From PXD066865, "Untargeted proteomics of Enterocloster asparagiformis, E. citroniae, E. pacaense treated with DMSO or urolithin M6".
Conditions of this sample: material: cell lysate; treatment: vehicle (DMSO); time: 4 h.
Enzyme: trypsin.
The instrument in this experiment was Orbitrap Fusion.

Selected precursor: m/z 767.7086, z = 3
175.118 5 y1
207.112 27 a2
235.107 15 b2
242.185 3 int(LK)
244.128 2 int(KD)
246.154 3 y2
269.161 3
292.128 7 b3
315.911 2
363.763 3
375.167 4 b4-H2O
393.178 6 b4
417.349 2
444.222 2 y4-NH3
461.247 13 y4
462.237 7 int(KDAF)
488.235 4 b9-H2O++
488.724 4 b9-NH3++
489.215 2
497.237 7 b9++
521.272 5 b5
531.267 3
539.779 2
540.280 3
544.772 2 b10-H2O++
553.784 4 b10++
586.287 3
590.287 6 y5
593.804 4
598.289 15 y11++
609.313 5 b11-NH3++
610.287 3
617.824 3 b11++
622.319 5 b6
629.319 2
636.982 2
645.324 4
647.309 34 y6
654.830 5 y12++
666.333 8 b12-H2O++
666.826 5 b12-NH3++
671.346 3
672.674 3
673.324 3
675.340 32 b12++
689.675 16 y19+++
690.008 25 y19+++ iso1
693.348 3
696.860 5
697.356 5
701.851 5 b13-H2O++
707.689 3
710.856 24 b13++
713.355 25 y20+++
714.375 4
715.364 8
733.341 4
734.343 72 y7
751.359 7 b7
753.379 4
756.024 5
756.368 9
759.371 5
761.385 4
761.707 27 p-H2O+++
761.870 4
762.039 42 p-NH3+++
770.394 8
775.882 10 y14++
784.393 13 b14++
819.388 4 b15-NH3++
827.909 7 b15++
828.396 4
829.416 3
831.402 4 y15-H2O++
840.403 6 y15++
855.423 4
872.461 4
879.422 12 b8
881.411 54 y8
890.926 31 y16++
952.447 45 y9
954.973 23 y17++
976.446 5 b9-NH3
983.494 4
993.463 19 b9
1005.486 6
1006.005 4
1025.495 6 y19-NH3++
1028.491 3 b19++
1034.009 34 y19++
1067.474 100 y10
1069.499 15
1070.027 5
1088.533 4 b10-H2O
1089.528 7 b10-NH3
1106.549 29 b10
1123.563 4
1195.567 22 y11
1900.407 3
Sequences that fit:
1. YAGTKTEQNLKDAFSGESQAR (confident, 99%)
PTMs: none | Chemical formula: C97H153N29O36 | Explained intensity: 84% | Bond coverage: 19 of 20 | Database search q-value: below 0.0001